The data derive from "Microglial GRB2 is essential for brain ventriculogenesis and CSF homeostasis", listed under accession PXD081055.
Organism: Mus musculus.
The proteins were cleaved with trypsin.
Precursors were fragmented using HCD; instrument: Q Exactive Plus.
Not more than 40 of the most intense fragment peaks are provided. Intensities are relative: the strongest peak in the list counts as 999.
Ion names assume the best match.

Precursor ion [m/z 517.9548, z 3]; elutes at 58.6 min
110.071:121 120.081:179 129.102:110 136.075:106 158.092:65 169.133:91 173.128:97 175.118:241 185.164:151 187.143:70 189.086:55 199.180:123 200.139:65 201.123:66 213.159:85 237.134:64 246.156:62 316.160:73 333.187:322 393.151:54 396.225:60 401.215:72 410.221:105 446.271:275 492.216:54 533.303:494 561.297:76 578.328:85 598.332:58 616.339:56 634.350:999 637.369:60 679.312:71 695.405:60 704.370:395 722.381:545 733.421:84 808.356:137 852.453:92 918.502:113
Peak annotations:
- y1, 175.118
- y2, 246.156
- y3, 333.187
- y4, 446.271
- y5, 533.303
- y6, 634.350
- y7, 733.421
- b2, 213.159
- b5, 578.328
- b7, 722.381
- b8²⁺, 410.221
- b9, 918.502
- y1-NH3, 158.092
- y3-NH3, 316.160
- y6-H2O, 616.339
- b7-H2O, 704.370
- b8-H2O²⁺, 401.215
- a2, 185.164
- internal-VT-CO, 173.128
- internal-TS, 189.086
- internal-VT, 201.123
- internal-VH, 237.134
- imm H, 110.071
Call: LVVHEGSPVTSISAR
Confidence: 99%
Could also be: none
Modified residues: none
Elemental formula: C67H114N20O22
Precursor error: +0.6 ppm
Source protein: WD repeat-containing protein 13 (Wdr13, Q91V09)
Residues: 346-360
Protein's organism: Mus musculus